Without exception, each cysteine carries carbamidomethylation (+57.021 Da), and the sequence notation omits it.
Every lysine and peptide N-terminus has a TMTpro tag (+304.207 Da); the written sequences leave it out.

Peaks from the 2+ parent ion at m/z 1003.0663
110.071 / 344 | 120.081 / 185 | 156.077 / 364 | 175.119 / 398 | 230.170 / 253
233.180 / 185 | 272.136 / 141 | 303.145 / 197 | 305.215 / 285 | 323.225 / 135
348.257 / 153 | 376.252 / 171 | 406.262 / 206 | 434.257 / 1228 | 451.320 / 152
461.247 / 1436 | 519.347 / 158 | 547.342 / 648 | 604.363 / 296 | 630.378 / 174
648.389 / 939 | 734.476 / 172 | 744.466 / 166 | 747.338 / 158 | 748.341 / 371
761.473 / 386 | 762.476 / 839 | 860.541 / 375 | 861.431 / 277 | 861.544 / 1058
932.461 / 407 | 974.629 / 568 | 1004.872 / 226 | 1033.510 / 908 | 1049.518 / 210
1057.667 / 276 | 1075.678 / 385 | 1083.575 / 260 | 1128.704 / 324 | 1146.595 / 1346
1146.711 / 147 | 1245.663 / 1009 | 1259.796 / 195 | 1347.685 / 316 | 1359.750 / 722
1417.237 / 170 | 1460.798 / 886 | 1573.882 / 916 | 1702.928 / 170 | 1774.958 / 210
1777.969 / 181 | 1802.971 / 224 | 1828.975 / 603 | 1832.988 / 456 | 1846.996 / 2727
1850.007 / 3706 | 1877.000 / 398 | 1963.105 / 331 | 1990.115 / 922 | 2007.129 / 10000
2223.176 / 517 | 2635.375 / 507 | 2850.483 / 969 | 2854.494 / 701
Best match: ELTLVLTAIGNDTANR, probability 0.90
Chemical formula: C80[13C]7H150N22[15N]2O29
Theoretical neutral mass: 2004.1176 Da
Precursor mass error: +0.2 ppm
Organism: Rattus norvegicus
Stretches of unproven order: L6-I9, G10-D12, T13-N15
Fragment assignments: 461.247 y4 | 434.257 b1 | 648.389 b3 | 547.342 b2 | 175.119 y1 | 761.473 b4 | 860.541 b5 | 305.215 intact tag | 406.262 a1 | 630.378 b3-18 | 747.338 y7 | 519.347 a2 | 272.136 y2-17

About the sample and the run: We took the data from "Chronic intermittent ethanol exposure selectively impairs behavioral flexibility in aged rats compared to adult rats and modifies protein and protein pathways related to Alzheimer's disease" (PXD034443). In terms of species, the sample is from Rattus norvegicus. Sample details: material: hippocampus; time: aged (70 weeks old at start); tmt mix: ethanol gavage and water gavage rats; fraction: 10. Protease used: trypsin. MS/MS acquired on Q Exactive HF.